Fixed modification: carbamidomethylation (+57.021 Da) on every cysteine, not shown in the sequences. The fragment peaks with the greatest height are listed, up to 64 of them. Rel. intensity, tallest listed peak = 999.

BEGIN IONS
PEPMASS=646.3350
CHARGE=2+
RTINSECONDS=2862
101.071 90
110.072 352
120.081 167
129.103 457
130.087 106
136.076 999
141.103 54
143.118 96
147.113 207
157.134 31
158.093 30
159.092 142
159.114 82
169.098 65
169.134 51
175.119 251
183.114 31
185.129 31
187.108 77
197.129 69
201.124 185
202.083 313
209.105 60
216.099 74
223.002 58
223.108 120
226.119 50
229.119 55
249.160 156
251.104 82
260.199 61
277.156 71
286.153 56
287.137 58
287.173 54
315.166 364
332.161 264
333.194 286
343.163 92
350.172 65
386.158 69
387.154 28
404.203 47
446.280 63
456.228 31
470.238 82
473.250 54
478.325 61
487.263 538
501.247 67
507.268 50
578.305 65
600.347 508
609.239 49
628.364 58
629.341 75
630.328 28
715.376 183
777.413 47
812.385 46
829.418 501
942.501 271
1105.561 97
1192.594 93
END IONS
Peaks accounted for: imm Q at 101.07; imm Y at 136.08; y_1-NH3 at 158.09; a_2 at 159.11; b_2-H2O at 169.10; y_1 at 175.12; b_2 at 187.11; internal DL-CO at 201.12; internal SQ at 216.10; internal SY-CO at 223.11; internal DL at 229.12; internal YL-CO at 249.16; internal SY at 251.10; internal YL at 277.16; y_2-NH3 at 286.15; b_3-H2O at 332.16; internal LND at 343.16; b_3 at 350.17; y_4-NH3 at 470.24; y_4 at 487.26; y_5 at 600.35; y_6 at 715.38; y_7-NH3 at 812.39; y_7 at 829.42; y_8 at 942.50; y_9 at 1105.56; y_10 at 1192.59
First choice: VSYLNDLPSQR (confident, 99%)
Theoretical neutral mass: 1290.6568 Da
Species: Homo sapiens
Measured neutral mass: 1290.655 Da

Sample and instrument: The biological source of the sample is Homo sapiens. Conditions of this sample: material: liver tissue; method: LC-MS/MS, Q Exactive HF. Fragmentation type: HCD.